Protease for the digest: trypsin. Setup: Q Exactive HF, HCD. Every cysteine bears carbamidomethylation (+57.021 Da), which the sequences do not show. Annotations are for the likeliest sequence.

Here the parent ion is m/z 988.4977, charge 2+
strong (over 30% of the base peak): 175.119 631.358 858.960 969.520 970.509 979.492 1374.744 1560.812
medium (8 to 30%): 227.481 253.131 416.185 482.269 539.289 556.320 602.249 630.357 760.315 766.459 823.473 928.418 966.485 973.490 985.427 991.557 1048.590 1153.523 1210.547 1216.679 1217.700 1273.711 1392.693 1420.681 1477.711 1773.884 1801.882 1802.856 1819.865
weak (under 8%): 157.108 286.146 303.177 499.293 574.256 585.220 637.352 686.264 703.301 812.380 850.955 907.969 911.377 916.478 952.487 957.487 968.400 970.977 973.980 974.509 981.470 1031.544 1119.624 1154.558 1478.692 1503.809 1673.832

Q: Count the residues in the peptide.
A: 22 residues.

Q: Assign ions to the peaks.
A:
y1-H2O	157.11
y1	175.12
y3-NH3	286.15
y3	303.18
b4	416.19
y5-NH3	482.27
y5	499.29
y6-NH3	539.29
y6	556.32
a6	574.26
b6-NH3	585.22
b6	602.25
y15++	637.35
b7-NH3	686.26
b7	703.30
b8	760.32
y8	766.46
y9	823.47
y19++	858.96
y20-NH3++	907.97
b10-NH3	911.38
y20++	916.48
b10	928.42
b11-NH3	968.40
p-H2O++	979.49
b11	985.43
y11	991.56
y12-NH3	1031.54
y12	1048.59
y13	1119.62
b13	1153.52
b14	1210.55
y14	1216.68
y15	1273.71
y16	1374.74
a16	1392.69
b16	1420.68
b17	1477.71
y17	1503.81
y18	1560.81
b19	1673.83
a21	1773.88
b21	1801.88

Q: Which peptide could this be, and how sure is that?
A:
1) SGDRGETGPAGPAGPIGPVGAR, confident

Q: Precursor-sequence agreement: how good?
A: Against the calculated m/z of 988.5009, the error is -3.2 ppm.